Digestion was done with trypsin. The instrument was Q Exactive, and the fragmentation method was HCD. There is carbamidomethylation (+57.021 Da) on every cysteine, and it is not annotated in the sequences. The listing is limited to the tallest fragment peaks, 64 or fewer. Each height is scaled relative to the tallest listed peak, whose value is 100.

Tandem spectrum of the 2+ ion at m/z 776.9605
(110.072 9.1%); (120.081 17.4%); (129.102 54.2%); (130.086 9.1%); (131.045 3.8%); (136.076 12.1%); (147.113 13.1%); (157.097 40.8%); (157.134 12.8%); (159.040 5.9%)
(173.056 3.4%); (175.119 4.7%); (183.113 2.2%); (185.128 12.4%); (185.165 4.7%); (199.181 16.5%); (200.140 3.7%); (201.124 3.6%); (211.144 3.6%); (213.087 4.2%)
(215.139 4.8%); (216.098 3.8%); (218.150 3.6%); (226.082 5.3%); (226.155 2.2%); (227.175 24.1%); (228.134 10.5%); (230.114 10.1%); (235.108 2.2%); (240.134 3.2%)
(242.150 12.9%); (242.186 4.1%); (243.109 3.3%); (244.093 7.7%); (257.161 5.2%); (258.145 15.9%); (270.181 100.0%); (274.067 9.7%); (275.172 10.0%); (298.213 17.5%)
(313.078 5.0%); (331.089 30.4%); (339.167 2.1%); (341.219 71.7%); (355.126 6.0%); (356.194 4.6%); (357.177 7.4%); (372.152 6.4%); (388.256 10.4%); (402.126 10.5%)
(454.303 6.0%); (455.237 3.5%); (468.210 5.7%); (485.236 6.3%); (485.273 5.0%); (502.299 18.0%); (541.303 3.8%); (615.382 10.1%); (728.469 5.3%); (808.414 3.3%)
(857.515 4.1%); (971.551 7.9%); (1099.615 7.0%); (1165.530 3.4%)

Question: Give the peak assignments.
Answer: y_1 147.113, y_2 275.172, y_3 388.256, y_4 502.299, y_5 615.382, y_6 728.469, y_7 857.515, y_8 971.551, y_9 1099.615, b_1 157.097, b_2 270.181, b_3 341.219, b_4 454.303, y_1-NH3 130.086, y_2-H2O 257.161, y_2-NH3 258.145, y_4-NH3 485.273, y_9-H2O²⁺ 541.303, b_7-NH3 808.414, a_1 129.102, a_2 242.186, internal IA-CO 157.134, internal IA 185.128, internal IL-CO 199.181, internal LN-CO 200.140, internal NE-CO 216.098, internal NE-H2O 226.082, internal IL 227.175, internal LN 228.134, internal IQ 242.150, internal QN 243.109, internal NE 244.093, internal IAI 298.213, internal NEI-H2O 339.167, internal IQN 356.194, internal NEI 357.177, internal QNE 372.152, internal IQNE 485.236

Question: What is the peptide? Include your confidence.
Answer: {"(+43.01)-IIAIQNEILNLQK": 0.90}

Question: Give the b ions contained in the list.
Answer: b1, b2, b3 and b4.

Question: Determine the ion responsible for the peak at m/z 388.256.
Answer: Ion y_3 is the peak at m/z 388.256: the last 3 residues (LQK), charge 1+.